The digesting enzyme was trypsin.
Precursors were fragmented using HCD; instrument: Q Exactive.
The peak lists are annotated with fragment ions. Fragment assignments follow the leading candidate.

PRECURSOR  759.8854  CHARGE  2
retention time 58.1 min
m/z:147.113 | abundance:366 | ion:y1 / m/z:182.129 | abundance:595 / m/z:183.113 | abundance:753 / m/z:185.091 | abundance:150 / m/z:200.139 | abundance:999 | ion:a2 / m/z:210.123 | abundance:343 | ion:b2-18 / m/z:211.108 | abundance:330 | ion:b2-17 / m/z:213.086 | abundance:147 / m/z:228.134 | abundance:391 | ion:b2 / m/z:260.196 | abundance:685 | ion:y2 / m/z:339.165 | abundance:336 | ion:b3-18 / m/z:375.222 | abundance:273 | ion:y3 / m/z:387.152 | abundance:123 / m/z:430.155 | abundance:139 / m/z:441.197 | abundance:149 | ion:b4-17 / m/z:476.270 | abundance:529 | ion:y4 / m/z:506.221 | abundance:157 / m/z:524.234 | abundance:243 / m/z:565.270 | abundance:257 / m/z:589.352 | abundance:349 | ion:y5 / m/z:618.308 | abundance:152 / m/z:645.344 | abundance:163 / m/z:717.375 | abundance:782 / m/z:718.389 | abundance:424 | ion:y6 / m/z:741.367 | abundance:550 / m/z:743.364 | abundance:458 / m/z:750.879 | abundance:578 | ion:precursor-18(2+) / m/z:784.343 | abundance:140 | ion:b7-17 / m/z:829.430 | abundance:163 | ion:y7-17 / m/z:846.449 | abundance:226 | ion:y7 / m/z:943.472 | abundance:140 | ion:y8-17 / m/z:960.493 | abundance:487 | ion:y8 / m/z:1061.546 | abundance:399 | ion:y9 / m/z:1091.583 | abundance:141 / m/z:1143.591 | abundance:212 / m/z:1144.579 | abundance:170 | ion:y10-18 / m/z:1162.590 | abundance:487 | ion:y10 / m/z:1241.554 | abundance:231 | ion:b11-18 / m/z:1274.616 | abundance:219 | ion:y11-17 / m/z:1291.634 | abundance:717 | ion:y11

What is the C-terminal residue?
Lysine [K].

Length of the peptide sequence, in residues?
Residues: 13.

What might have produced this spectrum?
QVETTNQELTDLK (99%)

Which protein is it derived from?
A-kinase anchoring protein 9 (Akap9, A0A0G2K548), residues 2365 to 2377.